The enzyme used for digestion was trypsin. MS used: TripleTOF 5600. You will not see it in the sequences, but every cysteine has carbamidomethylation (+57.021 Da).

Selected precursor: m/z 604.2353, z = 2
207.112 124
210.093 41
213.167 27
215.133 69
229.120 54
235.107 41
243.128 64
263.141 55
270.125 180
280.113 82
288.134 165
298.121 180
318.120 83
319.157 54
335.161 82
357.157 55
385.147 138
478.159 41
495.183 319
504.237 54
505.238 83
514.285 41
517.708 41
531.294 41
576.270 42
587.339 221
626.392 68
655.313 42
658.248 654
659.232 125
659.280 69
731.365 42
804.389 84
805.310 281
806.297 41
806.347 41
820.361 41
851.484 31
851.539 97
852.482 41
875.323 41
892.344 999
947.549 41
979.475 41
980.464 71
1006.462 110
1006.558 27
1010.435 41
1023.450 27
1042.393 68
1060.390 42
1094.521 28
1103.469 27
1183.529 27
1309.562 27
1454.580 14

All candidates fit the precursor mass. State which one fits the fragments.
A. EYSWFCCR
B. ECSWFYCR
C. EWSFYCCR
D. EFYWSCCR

Candidate C, EWSFYCCR. Tally of matched b and y ions: 1 for A, 0 for B, 4 for C and 1 for D.

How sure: 0.99
Assigned peaks: SF-CO internal (207.112) | SF internal (235.107) | a2 (288.134) | b2-H2O (298.121) | y2-NH3 (318.120) | b3-H2O (385.147) | y3-NH3 (478.159) | y3 (495.183) | y4 (658.248) | y5 (805.310) | y6-NH3 (875.323) | y6 (892.344)